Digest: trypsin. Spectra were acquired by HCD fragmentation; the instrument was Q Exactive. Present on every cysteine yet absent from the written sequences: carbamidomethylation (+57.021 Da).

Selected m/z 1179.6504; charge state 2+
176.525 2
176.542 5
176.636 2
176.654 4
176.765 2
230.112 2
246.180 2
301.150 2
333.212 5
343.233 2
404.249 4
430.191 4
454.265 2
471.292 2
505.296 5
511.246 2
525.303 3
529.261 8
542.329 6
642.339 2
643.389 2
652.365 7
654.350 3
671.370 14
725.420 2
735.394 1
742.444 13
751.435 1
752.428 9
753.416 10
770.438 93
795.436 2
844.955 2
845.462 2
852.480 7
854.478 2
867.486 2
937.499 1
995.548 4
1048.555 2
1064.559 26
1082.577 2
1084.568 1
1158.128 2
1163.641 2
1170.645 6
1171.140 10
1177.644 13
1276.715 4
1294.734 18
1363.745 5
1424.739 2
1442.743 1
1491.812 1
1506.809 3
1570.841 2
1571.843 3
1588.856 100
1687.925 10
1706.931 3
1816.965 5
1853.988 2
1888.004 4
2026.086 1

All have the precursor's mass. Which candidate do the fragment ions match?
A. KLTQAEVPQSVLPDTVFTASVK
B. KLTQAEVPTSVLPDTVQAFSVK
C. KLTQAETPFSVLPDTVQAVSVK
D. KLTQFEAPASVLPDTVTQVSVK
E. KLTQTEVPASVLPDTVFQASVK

Choice A (KLTQAEVPQSVLPDTVFTASVK). Matched b and y ions stand at 29 for A, 15 for B, 10 for C, 6 for D and 8 for E.

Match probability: 99%
Annotation: internal TQ at 230.112, y2 at 246.180, internal TQA at 301.150, y3 at 333.212, b3 at 343.233, y4 at 404.249, internal TQAE at 430.191, b4-NH3 at 454.265, b4 at 471.292, y5 at 505.296, b5-NH3 at 525.303, b5 at 542.329, y6 at 652.365, b6-NH3 at 654.350, b6 at 671.370, a7 at 742.444, y7 at 751.435, b7-H2O at 752.428, b7-NH3 at 753.416, b7 at 770.438, b15-H2O++ at 795.436, b16-H2O++ at 844.955, b16-NH3++ at 845.462, y8 at 852.480, b8 at 867.486, b9 at 995.548, b20-NH3++ at 1048.555, y10 at 1064.559, b10 at 1082.577, b11-H2O at 1163.641, parent-H2O++ at 1170.645, parent-NH3++ at 1171.140, y11 at 1177.644, y12 at 1276.715, b12 at 1294.734, y13 at 1363.745, y14 at 1491.812, b14 at 1506.809, y15-H2O at 1570.841, y15-H2O M+1 at 1571.843, y15 at 1588.856, y16 at 1687.925, b16 at 1706.931, y17 at 1816.965, b17 at 1853.988, y18 at 1888.004, b19 at 2026.086